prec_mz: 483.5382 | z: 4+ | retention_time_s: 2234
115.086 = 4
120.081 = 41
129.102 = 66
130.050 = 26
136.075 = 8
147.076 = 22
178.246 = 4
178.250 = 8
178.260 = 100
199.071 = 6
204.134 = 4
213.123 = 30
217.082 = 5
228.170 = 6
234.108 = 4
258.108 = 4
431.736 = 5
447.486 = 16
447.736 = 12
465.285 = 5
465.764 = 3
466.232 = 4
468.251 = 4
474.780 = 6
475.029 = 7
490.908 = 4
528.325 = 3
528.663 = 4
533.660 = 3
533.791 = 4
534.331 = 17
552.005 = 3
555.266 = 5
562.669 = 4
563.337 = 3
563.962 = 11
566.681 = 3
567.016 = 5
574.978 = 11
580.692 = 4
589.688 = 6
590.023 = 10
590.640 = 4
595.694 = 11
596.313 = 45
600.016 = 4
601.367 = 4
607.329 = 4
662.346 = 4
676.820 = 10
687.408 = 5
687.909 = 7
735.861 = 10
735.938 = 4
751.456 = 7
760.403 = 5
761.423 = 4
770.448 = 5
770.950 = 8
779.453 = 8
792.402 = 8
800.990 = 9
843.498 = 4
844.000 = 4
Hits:
1. VKEQIYKLAKKGLTPSQ	probable
Mass error: -0.8 ppm
Intensity explained: 20%
Protein match: Small ribosomal subunit protein uS15 (RPS13, P62277)
Species: Homo sapiens
Measured neutral mass: 1930.124 Da
Order taken from the database: V1-K2, E3-Y6, K7-K10, K11-T14
Peak identities:
130.050 → y(1)-17
136.075 → imm(Y)
147.076 → y(1)
217.082 → y(2)-17
228.170 → b(2)
234.108 → y(2)
534.331 → b(14)^3
566.681 → b(15)^3
567.016 → b(15)^3 M+1
595.694 → b(16)^3
601.367 → b(10)^2
761.423 → b(6)
779.453 → y(14)-17^2
800.990 → b(14)^2

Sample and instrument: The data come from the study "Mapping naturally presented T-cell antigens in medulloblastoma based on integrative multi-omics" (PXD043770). The biological material was derived from Homo sapiens. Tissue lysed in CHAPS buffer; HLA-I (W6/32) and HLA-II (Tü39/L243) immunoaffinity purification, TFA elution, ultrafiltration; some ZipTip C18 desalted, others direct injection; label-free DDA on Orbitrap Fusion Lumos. Sample details: material: brain tumor tissue; clinical group: medulloblastoma; extract: HLA class II immunoprecipitation (Tü39 and L243). Protease treatment was omitted before the peptides were measured. MS instrument: Orbitrap Fusion Lumos | fragmentation: HCD.